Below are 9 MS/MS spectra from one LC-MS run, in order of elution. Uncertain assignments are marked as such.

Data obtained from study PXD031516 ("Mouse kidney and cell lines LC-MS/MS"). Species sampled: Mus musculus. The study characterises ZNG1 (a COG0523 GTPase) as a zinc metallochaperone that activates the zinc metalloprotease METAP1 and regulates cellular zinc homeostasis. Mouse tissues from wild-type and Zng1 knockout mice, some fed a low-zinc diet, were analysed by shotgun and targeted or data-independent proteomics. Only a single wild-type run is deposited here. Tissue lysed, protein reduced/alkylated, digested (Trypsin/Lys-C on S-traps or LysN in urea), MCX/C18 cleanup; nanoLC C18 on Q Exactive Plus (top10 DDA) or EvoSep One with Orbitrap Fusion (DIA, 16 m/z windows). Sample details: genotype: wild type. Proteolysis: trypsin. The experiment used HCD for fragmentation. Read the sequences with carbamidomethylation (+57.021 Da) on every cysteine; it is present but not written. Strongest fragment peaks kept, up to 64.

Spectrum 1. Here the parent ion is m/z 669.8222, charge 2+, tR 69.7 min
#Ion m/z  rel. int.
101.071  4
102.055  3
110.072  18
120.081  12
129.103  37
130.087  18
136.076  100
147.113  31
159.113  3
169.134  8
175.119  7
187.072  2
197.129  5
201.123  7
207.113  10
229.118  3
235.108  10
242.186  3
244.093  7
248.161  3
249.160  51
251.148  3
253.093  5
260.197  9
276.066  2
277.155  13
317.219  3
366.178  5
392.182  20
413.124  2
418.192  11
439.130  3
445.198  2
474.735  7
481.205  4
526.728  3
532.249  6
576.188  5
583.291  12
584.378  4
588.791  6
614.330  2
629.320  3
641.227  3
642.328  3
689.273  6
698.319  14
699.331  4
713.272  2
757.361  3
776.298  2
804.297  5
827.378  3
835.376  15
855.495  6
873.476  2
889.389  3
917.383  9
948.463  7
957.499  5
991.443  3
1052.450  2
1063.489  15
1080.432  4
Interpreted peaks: no ion series assigned
Suggested sequence: unidentified

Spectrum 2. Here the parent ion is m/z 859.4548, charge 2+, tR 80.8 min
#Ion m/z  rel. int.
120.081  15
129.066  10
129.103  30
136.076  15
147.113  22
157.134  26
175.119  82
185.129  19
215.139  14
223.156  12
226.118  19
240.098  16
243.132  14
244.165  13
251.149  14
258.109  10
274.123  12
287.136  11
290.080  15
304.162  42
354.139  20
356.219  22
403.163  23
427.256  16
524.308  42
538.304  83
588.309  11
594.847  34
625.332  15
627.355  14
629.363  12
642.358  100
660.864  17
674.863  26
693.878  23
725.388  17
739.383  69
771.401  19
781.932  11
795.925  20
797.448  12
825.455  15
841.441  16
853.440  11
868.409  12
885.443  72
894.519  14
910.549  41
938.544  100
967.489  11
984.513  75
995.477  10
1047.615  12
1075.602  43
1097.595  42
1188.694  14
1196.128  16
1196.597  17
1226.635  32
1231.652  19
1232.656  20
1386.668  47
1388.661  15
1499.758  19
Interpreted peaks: no ion series assigned
Suggested sequence: none found

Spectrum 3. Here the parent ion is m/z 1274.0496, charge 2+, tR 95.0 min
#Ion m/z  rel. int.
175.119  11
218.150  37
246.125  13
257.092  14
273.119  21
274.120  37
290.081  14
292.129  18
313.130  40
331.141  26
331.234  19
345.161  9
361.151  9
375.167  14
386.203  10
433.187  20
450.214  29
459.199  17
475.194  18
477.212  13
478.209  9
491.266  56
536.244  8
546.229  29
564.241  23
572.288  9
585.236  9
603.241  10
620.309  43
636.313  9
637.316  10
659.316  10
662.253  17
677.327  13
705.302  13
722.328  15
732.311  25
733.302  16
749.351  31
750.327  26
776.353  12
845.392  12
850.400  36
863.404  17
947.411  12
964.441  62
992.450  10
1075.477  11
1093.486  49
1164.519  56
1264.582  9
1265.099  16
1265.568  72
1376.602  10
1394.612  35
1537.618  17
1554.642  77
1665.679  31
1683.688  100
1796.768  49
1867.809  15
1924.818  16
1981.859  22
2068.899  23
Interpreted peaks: no ion series assigned
Suggested sequence: no confident match

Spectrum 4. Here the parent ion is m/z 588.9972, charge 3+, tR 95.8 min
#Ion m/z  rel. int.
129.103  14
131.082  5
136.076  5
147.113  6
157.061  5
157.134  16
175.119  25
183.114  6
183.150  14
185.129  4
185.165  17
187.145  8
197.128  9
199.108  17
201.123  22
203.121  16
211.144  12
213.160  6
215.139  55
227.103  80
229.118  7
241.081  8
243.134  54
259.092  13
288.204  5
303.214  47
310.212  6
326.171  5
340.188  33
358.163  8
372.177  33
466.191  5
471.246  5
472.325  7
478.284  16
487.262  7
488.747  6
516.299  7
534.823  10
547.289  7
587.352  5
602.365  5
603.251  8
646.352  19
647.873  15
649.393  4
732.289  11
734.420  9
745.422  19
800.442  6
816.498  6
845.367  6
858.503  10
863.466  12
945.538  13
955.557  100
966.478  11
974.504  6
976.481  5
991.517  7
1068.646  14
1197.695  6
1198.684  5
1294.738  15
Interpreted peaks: no ion series assigned
Suggested sequence: not identified
Some peaks fit a peptide that may have been co-isolated: ALQEFDLALR, 2+, precursor 588.33. Ions: 175.119 (y1) | 185.129 (b2) | 288.204 (y2) | 472.325 (y4) | 587.352 (y5) | 734.420 (y6) | 863.466 (y7) | 991.517 (y8)

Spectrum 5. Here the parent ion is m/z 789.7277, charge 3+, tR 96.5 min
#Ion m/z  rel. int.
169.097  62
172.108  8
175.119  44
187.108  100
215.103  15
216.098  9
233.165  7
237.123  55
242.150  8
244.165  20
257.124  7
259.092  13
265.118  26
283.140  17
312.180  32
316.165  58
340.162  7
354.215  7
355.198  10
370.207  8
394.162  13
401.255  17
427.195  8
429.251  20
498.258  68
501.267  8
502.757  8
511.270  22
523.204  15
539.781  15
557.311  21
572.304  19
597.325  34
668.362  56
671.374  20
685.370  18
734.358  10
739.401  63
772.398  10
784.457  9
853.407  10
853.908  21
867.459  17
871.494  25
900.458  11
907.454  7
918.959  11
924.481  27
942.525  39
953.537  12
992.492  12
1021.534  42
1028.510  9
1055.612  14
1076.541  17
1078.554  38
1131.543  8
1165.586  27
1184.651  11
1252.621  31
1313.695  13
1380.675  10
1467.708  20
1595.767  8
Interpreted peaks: no ion series assigned
Suggested sequence: unknown
Some peaks fit a peptide that may have been co-isolated: TYEEIASLVAEQPK, 2+, precursor 789.41. Ions: 244.165 (y2) | 265.118 (b2) | 394.162 (b3) | 501.267 (y4) | 523.204 (b4) | 572.304 (y5) | 671.374 (y6) | 784.457 (y7) | 871.494 (y8) | 942.525 (y9) | 1055.612 (y10) | 1184.651 (y11) | 1313.695 (y12)

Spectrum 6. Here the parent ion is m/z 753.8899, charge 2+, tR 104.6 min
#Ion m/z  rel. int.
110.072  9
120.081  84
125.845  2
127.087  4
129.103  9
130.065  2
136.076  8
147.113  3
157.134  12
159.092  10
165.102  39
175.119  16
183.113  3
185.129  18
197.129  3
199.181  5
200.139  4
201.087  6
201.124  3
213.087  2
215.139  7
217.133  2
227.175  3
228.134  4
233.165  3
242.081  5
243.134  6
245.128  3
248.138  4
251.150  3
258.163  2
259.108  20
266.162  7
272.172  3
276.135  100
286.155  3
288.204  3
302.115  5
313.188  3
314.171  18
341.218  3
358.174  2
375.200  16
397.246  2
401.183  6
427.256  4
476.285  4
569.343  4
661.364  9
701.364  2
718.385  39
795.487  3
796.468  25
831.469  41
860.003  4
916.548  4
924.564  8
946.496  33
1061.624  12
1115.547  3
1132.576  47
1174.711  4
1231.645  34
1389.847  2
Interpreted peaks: no ion series assigned
Suggested sequence: no peptide assigned

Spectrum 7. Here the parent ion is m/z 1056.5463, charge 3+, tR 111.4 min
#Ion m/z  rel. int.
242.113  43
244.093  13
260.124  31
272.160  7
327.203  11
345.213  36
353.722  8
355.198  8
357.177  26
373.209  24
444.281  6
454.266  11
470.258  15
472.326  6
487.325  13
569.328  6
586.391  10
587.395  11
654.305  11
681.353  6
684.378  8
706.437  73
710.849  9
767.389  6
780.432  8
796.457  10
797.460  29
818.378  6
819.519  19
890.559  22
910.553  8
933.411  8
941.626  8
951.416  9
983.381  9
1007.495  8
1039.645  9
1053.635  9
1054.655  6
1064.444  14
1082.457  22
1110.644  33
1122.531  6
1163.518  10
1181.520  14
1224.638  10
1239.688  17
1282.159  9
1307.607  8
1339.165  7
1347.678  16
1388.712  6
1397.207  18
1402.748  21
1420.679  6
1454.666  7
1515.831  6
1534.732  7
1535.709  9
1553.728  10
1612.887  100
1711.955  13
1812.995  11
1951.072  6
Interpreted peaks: no ion series assigned
Suggested sequence: not identified

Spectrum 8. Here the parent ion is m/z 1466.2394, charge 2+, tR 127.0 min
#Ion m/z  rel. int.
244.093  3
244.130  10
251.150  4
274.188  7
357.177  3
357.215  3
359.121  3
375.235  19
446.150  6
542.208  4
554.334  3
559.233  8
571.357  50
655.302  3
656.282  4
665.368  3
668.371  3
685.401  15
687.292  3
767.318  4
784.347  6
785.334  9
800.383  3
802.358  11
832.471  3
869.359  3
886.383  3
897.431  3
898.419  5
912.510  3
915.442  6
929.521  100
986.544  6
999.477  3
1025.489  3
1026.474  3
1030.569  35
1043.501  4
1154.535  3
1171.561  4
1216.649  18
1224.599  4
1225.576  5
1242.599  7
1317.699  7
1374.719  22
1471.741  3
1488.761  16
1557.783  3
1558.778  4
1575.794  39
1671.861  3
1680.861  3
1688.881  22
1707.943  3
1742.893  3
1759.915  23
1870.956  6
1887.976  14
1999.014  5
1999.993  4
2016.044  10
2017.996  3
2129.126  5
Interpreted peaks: no ion series assigned
Suggested sequence: no confident match

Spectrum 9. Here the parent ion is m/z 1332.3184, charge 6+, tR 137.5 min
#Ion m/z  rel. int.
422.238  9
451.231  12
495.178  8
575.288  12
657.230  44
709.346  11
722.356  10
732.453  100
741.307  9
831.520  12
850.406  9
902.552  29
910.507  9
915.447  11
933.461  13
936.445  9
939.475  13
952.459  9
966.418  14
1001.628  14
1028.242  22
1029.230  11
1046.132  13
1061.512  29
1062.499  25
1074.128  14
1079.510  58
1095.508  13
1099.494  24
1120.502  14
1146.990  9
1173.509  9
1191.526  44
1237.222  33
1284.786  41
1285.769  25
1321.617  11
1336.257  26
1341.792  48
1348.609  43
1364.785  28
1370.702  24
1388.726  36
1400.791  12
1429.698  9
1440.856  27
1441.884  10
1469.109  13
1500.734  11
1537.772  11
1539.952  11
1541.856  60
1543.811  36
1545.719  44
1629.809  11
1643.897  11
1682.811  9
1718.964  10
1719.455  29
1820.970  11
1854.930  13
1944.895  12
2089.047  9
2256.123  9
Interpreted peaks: no ion series assigned
Suggested sequence: no reliable match